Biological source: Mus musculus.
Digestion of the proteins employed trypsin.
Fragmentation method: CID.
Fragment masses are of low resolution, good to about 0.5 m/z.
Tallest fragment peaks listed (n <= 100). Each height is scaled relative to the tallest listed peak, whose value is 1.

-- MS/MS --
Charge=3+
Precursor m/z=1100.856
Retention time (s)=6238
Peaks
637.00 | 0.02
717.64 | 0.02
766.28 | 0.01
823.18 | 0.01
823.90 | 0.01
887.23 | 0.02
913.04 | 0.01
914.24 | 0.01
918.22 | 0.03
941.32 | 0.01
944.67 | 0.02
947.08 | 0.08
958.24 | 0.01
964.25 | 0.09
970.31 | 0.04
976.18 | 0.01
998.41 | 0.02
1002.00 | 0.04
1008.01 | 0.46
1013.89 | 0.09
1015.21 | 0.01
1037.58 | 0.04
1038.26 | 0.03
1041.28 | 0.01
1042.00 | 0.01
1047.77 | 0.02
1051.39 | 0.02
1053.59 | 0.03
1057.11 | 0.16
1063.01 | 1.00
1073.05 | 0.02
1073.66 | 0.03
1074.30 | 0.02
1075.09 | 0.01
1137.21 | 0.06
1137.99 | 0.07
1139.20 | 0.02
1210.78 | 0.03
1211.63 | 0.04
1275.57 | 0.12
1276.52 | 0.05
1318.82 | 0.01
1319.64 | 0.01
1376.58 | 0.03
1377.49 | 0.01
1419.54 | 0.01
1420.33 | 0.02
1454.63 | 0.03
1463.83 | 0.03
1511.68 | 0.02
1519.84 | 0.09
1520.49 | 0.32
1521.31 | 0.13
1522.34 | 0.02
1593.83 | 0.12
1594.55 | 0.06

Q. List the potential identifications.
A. [TMT6plex]-TTTTYLDNGTHPIQDWAQFESDSSLFP
Confidence: 0.99
Alternatives: none

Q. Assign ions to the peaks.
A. 944.67 is b15 2+, 1037.58 is b16 2+, 1137.21 is b18 2+, 1210.78 is b19 2+, 1275.57 is b20 2+, 1519.84 is b25 2+

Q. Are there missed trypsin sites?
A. Missed cleavages: none.

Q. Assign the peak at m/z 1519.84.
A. Assignment for m/z 1519.84: b25 2+, i.e. the first 25 residues (TTTTYLDNGTHPIQDWAQFESDSSL), charge 2+.

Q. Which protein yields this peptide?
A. Calcium channel, voltage-dependent, beta subunit associated regulatory protein (Cbarp, E9Q6U0), residues 86 to 112.

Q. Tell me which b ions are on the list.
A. b15, b16, b18, b19, b20 and b25.